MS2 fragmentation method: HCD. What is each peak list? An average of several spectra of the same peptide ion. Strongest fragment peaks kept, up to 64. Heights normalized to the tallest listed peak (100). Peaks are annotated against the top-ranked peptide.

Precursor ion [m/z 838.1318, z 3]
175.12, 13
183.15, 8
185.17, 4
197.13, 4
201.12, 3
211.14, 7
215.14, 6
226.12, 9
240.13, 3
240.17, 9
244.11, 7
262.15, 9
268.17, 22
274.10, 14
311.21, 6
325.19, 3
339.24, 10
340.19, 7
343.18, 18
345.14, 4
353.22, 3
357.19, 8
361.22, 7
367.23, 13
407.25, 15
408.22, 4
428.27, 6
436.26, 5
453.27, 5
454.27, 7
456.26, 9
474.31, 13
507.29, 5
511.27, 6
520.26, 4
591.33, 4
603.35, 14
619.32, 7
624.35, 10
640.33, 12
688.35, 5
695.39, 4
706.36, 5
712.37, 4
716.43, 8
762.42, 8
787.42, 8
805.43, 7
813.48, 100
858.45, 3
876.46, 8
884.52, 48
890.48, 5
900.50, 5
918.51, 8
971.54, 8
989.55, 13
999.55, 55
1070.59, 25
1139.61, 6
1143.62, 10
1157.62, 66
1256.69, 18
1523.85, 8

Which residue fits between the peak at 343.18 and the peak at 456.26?
The separation is 113.08, consistent with leucine or isoleucine (L/I) at residue mass 113.08.

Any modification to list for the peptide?
The answer is no.

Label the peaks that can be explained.
175.12  y1
262.15  y2
361.22  y3
474.31  y4
603.35  y5
716.43  y6
813.48  y7
407.25  y7^2
884.52  y8
999.55  y9
1070.59  y10
1157.62  y11
1523.85  y15
762.42  y15^2
343.18  b3
456.26  b4
619.32  b5
706.36  b6
805.43  b7
918.51  b8
989.55  b9
1143.62  b11
1139.61  y11-H2O
688.35  b6-H2O
787.42  b7-H2O
900.50  b8-H2O
971.54  b9-H2O
428.27  a4
591.33  a5
1256.69  p^2
183.15  internal-PL-CO
211.14  internal-PL
226.12  internal-APG
244.11  internal-GW
268.17  internal-PGL
274.10  internal-SAD
340.19  internal-PLE
345.14  internal-SADA
357.19  internal-GWL
367.23  internal-PGLV
453.27  internal-PLEL
454.27  internal-PGLVS
520.26  internal-GWLY

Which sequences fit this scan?
VGWLYSVIAPGLVSADAPLELVSR
Confidence: confident

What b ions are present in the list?
b3, b4, b5, b6, b7, b8, b9 and b11.

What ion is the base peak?
mz=813.48; ion=y7; description=the last 7 residues (PLELVSR), charge 1+

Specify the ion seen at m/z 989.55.
The peak at m/z 989.55 is assigned to b9, which represents the first 9 residues (VGWLYSVIA), charge 1+.